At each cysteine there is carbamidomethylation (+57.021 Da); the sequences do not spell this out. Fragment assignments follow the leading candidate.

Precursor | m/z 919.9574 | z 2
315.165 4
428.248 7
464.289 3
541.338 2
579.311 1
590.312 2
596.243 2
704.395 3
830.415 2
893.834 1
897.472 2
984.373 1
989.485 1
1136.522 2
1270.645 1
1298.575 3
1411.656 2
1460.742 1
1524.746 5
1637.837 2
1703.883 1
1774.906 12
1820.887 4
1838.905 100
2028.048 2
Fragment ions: 464.289 -> y4, 579.311 -> y5, 830.415 -> y8, 1298.575 -> y12, 1411.656 -> y13, 1524.746 -> y14, 1637.837 -> y15, 315.165 -> b3, 428.248 -> b4, 541.338 -> b5, 704.395 -> b6, 1460.742 -> y14-CH4SO, 1838.905 -> precursor
Peptide: SNILIYM[Oxidation]TGHGGN[Deamidated]GFLK
Match confidence: 0.98
Competing matches: none in contention
Elemental formula: C82H127N21O25S
Precursor mass error: -1.6 ppm
Protein match: GPI-anchor transamidase (Pigk, Q9CXY9)
Protein's organism: Mus musculus
Measured neutral mass: 1837.900 Da

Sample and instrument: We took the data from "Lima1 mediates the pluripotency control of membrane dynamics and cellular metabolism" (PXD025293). The sample under study is from Mus musculus. Recorded for this sample: treatment: proximity-dependent biotinylation of Lima1 interactors; extract: anti-biotin antibody enrichment of biotinylated peptides. Proteins were digested with trypsin. Data were collected on timsTOF Pro. Where isotope peaks gave a fragment's charge, it was converted to its singly charged m/z.